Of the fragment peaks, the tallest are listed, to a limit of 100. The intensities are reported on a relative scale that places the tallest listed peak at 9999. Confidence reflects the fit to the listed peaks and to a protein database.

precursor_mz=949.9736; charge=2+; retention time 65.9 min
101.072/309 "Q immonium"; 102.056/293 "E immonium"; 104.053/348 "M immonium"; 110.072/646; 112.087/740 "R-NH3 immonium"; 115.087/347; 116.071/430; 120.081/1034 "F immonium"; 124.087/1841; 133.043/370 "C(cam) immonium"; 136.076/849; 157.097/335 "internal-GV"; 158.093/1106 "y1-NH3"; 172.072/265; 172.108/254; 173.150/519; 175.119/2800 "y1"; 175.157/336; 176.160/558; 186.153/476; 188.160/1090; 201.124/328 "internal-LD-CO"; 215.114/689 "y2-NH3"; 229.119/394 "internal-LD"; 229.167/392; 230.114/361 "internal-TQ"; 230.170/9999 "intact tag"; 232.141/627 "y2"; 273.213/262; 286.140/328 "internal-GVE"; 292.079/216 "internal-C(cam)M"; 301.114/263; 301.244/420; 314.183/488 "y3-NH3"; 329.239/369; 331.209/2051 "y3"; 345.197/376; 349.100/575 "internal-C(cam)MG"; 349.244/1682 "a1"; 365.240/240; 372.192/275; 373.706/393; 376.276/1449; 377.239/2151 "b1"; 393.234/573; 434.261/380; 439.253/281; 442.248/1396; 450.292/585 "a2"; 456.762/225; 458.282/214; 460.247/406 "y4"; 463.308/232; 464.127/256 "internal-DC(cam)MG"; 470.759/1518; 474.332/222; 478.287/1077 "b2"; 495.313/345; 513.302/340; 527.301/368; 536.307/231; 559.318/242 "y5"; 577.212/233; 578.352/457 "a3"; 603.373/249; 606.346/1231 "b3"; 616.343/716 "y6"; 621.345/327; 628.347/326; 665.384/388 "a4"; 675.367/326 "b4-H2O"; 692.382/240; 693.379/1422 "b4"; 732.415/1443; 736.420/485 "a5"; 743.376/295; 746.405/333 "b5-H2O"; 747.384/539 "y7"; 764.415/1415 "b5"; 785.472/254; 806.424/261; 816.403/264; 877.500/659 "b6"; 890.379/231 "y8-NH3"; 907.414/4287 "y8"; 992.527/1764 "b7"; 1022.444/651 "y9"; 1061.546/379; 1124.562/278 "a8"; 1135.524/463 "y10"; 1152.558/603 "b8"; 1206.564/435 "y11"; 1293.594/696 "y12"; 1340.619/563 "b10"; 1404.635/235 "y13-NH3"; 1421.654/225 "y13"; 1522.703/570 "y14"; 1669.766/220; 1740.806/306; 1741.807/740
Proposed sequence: (tmt)-FTQSALDC(cam)MGVEVGR, 99%
PTMs: a TMT 6/10/11-plex tag on the N-terminus and carbamidomethylation on C8; Molecular formula: C77[13C]4H132N21[15N]O26S2; Calculated mass: 1897.9229 Da; Share of listed intensity explained: 67%; Cleavages seen: 14 of 14; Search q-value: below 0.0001; Protein match: Dynactin subunit 1 (Dctn1, O08788)

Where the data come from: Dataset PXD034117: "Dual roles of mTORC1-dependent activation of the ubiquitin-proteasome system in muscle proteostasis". This one is from Mus musculus. The sample: material: skeletal muscle. Digest: trypsin. Run on Q Exactive HF.